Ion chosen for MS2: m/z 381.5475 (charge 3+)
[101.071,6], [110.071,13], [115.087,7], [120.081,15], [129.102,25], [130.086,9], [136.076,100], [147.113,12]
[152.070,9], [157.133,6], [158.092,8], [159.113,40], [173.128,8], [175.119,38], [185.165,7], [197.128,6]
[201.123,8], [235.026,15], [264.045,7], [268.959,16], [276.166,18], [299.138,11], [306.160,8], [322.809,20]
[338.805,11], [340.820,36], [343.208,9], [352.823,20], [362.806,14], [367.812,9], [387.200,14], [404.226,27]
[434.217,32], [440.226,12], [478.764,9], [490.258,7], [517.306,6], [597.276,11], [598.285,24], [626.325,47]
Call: SVRPADLQTR
P(correct): 0.99
Monoisotopic mass: 1141.6204 Da
Mass error: +0.3 ppm
Matched intensity: 34%
Precursor neutral mass: 1141.621 Da
Matched peaks: 101.071 (Q immonium), 158.092 (y1-NH3), 159.113 (a2), 175.119 (y1), 276.166 (y2), 343.208 (b3), 387.200 (y3-NH3), 404.226 (y3), 440.226 (RPAD internal), 478.764 (y8++), 517.306 (y4), 626.325 (b6)

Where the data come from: The peptides come from proteins digested with trypsin. Analysis was carried out on Orbitrap Fusion. Charge deconvolution was applied to those fragments whose charge was readable.